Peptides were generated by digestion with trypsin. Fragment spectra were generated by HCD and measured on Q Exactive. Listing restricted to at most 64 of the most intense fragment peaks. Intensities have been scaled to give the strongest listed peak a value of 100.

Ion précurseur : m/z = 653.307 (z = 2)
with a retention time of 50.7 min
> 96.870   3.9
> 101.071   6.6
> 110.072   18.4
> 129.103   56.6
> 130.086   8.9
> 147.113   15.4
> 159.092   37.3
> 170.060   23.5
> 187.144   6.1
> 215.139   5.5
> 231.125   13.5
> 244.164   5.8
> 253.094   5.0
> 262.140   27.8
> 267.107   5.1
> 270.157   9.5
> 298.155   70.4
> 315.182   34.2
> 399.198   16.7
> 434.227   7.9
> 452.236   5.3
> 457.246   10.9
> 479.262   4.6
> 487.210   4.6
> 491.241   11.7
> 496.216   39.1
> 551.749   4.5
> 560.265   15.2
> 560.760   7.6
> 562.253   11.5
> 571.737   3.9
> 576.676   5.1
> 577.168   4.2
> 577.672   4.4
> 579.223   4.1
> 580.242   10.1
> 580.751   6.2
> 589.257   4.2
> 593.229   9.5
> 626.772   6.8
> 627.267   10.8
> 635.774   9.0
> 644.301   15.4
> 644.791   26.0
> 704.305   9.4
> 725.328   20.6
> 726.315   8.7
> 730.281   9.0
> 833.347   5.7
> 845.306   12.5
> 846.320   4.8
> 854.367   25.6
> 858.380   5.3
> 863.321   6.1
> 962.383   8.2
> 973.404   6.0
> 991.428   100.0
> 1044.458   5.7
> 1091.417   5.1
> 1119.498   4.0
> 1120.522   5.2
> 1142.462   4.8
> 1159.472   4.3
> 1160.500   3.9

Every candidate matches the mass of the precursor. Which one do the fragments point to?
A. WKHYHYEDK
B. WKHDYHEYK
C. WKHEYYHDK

Candidate C. b and y ion matches: 10 for A, 8 for B and 13 for C.

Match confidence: very strong
Fragment annotation: imm(H) (110.07), y1-H2O+ (129.10), y1-NH3+ (130.09), y1+ (147.11), imm(W) (159.09), internal HD (253.09), y2+ (262.14), internal HE (267.11), b2-NH3+ (298.16), b2+ (315.18), y3+ (399.20), b3-H2O+ (434.23), b3+ (452.24), y7-H2O++ (487.21), y7++ (496.22), y8-NH3++ (551.75), y8++ (560.27), y4+ (562.25), b8-NH3++ (571.74), internal YYHD (579.22), b8++ (580.24), prec-H2O++ (644.30), prec-NH3++ (644.79), y5+ (725.33), y6+ (854.37), y7-H2O+ (973.40), y7+ (991.43), b7+ (1044.46), b8-NH3+ (1142.46)